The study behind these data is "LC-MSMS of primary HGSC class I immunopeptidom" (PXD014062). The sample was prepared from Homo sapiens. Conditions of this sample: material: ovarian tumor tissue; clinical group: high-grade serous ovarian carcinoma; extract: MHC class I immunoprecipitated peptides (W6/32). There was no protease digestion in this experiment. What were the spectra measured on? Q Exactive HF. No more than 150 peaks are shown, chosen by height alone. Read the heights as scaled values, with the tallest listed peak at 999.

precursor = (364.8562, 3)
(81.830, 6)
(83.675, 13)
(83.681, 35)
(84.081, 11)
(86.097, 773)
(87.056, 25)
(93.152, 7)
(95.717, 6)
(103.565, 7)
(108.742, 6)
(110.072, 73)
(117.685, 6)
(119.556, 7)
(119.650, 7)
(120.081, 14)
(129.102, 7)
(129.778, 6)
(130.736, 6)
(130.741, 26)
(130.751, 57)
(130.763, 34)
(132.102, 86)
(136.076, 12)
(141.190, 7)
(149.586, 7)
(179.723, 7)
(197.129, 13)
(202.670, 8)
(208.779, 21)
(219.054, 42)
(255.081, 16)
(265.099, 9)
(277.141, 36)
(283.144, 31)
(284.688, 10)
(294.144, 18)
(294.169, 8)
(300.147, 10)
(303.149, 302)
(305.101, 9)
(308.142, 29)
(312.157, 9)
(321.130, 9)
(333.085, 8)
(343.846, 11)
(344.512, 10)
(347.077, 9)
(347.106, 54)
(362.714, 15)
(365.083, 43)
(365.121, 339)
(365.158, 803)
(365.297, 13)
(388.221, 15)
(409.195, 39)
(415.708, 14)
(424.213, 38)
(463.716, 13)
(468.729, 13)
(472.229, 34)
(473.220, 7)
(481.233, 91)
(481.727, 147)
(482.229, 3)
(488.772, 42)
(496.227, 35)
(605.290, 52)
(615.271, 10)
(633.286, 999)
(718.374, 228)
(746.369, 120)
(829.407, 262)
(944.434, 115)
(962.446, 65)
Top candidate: HRDSHITNL
Match probability: 99%
Chemical formula: C45H73N17O15; Calculated monoisotopic mass: 1091.5472 Da; Precursor mass error: -0.4 ppm; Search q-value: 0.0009; Protein match: Coronin-7 (CORO7, P57737); Position in protein: 482-490; Observed mass: 1091.547 Da; Order not shown by the fragments: H1-R2
Fragment assignments: imm(L/I) 86.097, imm(N) 87.056, imm(H) 110.072, y1 132.102, b2-NH3 277.141, b2 294.169, b5-H2O++ 308.142, b3 409.195, b7++ 424.213, b8-H2O++ 472.229, b8++ 481.233, b4 496.227, a5 605.290, b5-H2O 615.271, b5 633.286, a6 718.374, b6 746.369, b7-H2O 829.407, b8-NH3 944.434